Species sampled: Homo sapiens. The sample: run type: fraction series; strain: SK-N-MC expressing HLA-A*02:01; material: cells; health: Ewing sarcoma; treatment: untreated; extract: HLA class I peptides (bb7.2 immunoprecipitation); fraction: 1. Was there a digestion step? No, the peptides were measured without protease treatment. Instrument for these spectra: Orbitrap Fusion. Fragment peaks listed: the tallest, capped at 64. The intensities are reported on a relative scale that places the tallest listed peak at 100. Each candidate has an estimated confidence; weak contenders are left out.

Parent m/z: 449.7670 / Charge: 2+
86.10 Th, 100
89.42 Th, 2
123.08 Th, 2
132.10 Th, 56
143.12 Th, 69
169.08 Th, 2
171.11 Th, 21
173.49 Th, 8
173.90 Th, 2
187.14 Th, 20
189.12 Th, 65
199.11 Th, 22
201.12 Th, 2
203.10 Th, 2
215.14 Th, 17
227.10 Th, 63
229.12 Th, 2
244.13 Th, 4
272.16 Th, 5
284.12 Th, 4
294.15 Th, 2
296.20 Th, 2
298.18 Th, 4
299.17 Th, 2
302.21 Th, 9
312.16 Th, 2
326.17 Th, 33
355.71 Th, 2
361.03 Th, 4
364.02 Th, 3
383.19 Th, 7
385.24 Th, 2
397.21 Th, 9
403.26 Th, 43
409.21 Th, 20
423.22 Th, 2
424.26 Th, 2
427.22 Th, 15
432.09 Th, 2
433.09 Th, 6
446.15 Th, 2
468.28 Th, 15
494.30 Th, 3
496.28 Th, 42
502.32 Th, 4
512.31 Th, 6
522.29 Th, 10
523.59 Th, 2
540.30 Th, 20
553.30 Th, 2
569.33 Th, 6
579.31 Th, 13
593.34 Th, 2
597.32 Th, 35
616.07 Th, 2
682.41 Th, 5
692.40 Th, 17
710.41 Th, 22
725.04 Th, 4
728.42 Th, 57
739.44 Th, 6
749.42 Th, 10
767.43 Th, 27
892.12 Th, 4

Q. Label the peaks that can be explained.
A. y1 +L (132.10), y2 +G (189.12), y3 +L (302.21), y4 +T (403.26), y5 +V (502.32), y7 +PE (728.42), b2 +GL (171.11), b4 +PE (397.21), b5 +V (496.28), b6 +T (597.32), b7 +L (710.41), b8 +G (767.43), y4-H2O (385.24), b6-H2O (579.31), b7-H2O (692.40), b8-H2O (749.42), a2 (143.12), a5 (468.28), a6 (569.33), a7 (682.41), a8 (739.44), internal-TL-CO (187.14), internal-PE-CO (199.11), internal-VT (201.12), internal-TL (215.14), internal-PE (227.10), internal-EV (229.12), internal-TLG (272.16), internal-PEV (326.17), internal-PEVT (427.22), internal-PEVTL (540.30), Imm-L/I (86.10)

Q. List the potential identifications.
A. GLPEVTLGL
How sure: 0.99

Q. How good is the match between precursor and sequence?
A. Error +2.6 ppm vs. calculated m/z 449.7658.

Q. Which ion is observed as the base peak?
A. It is Imm-L/I at m/z 86.10: the immonium ion of leucine or isoleucine.

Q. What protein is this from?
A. Peroxisomal bifunctional enzyme (EHHADH, Q08426), residues 121 to 129.